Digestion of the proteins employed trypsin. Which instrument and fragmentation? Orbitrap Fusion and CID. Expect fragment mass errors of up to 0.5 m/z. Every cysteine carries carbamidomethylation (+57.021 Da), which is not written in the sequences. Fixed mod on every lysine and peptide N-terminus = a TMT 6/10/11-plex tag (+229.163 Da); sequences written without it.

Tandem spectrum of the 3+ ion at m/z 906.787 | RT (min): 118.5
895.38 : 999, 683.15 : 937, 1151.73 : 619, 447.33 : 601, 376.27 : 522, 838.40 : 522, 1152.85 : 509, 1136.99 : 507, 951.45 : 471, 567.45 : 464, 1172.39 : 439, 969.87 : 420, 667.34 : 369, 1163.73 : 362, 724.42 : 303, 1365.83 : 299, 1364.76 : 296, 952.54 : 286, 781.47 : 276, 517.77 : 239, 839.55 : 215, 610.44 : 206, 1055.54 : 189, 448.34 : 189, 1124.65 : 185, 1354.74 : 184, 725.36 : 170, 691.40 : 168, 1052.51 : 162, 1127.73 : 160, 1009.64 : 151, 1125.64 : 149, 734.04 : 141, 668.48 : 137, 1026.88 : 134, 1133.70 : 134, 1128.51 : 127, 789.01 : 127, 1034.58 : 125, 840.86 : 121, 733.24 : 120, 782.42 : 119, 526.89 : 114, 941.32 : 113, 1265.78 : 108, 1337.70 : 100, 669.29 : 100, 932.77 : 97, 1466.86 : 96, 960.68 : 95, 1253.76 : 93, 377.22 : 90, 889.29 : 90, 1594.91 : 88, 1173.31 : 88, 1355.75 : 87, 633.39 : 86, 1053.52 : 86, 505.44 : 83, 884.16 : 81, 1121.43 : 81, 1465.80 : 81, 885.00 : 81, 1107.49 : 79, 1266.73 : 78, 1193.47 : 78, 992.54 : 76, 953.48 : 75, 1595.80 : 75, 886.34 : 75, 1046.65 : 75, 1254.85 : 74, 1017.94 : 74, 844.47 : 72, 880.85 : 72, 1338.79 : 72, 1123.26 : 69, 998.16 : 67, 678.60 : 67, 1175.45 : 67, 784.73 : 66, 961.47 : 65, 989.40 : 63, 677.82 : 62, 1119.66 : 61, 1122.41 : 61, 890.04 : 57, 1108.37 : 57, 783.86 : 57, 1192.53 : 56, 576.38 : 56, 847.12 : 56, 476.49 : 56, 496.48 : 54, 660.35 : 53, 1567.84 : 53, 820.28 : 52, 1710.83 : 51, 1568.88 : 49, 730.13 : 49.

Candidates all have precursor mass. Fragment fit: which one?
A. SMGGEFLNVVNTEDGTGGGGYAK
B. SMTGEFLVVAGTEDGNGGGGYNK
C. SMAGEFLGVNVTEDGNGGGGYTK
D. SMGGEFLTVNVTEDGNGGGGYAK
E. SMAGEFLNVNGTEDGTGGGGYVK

D

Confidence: 99%
Peak annotations:
| m/z | ion |
|---|---|
| 376.27 | y1 |
| 447.33 | y2 |
| 610.44 | y3 |
| 667.34 | y4 |
| 724.42 | y5 |
| 781.47 | y6 |
| 952.54 | y8 |
| 1009.64 | y9 |
| 1124.65 | y10 |
| 1253.76 | y11 |
| 1354.74 | y12 |
| 677.82 | y12(2+) |
| 1567.84 | y14 |
| 691.40 | b5 |
| 951.45 | b7 |
| 1052.51 | b8 |
| 526.89 | b8(2+) |
| 1151.73 | b9 |
| 1265.78 | b10 |
| 633.39 | b10(2+) |
| 1364.76 | b11 |
| 683.15 | b11(2+) |
| 1465.80 | b12 |
| 1594.91 | b13 |
| 884.16 | b15(2+) |
| 969.87 | b17(2+) |
| 998.16 | b18(2+) |
| 1026.88 | b19(2+) |
| 1136.99 | b21(2+) |
| 1172.39 | b22(2+) |
| 992.54 | y9-17 |
| 1034.58 | b8-18 |
| 1133.70 | b9-18 |
| 789.01 | b13-18(2+) |
| 960.68 | b17-18(2+) |
| 505.44 | y9(2+) or b3 |
| 838.40 | b6 or y7 |
| 941.32 | y17(2+) or b16(2+) |
| 1127.73 | b21-18(2+) or y21-17(2+) |
| 377.22 | y1 M+1 |
| 668.48 | y4 M+1 |
| 725.36 | y5 M+1 |
| 782.42 | y6 M+1 |
| 953.48 | y8 M+1 |
| 1053.52 | b8 M+1 |
| 1125.64 | y10 M+1 |
| 1152.85 | b9 M+1 |
| 1254.85 | y11 M+1 |
| 1266.73 | b10 M+1 |
| 1355.75 | y12 M+1 |
| 1365.83 | b11 M+1 |
| 1568.88 | y14 M+1 |
| 1595.80 | b13 M+1 |